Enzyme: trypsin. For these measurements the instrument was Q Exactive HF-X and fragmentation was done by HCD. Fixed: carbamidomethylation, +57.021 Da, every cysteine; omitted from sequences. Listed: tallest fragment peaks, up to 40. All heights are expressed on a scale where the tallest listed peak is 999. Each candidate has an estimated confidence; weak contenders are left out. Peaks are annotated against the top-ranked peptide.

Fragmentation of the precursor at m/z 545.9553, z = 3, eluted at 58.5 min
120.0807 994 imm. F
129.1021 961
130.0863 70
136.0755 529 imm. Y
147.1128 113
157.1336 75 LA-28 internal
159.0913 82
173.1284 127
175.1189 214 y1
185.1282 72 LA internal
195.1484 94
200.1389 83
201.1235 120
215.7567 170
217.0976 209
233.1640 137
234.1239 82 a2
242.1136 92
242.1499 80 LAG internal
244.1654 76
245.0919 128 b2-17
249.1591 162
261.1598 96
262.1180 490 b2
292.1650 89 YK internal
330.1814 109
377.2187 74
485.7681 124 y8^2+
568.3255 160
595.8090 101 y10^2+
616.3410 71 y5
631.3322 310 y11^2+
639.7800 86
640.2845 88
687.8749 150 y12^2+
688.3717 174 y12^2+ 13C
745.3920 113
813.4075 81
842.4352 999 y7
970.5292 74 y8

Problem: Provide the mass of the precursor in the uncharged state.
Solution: A neutral mass of 1634.844 Da follows from (m/z − 1.00728) × 3.

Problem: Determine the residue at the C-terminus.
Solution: Arginine, symbol R.

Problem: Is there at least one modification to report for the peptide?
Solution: Modifications to report: none.

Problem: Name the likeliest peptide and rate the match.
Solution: FNLAGYKPEEVNVR, near certain, 99%

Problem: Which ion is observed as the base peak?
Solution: The ion y7 gives the peak at m/z 842.4352; it corresponds to the last 7 residues (PEEVNVR), charge 1+.